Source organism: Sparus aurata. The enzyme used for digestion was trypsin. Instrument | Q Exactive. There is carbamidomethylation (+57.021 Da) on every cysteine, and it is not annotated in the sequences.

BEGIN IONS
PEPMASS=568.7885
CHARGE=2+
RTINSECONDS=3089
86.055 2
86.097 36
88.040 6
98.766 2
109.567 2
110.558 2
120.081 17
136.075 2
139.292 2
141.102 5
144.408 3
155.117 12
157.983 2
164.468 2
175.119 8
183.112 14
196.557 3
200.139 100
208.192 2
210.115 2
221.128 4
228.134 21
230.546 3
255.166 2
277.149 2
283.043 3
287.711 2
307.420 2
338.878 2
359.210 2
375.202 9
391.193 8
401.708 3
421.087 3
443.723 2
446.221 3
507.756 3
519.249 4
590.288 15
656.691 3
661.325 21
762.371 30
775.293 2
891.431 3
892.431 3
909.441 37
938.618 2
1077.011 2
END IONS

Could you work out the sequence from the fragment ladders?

The precursor appears at m/z 568.7885 with charge 2+; its neutral mass is 1135.562 Da.

y ladder (C-terminus first), start = water + proton (19.018):
y1 175.119: +156.101 = R
y3 391.193: +216.074 = tentatively D + T, or E + S, order unknown
y4 519.249: +128.056 = Q
y5 590.288: +71.039 = A
y6 661.325: +71.037 = A
y7 762.371: +101.046 = T
y8 909.441: +147.070 = F
Step from the last y ion to MH+: 227.13 = tentatively A + R, or L/I + N, or Q + V, order unknown

b series, read from the N-terminus, beginning at a proton (1.007):
b2 228.134: +227.127 = tentatively A + R, or L/I + N, or Q + V, order unknown
b3 375.202: +147.068 = F

From these steps alone: [227.127]FTAAQ[216.074]R.

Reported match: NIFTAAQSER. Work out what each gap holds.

Gap 227.127 -> NI (227.127)
Gap 216.074 -> SE (216.075)
The whole peptide comes to 1135.562 Da, against 1135.562 measured.

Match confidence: 99%
Explained peaks: y1 at 175.119; y3 at 391.193; y4 at 519.249; y5 at 590.288; y6 at 661.325; y7 at 762.371; y8 at 909.441; b2 at 228.134; b3 at 375.202; y8-H2O at 891.431; y8-H2O^2+ at 446.221; a2 at 200.139; imm L/I at 86.097; imm F at 120.081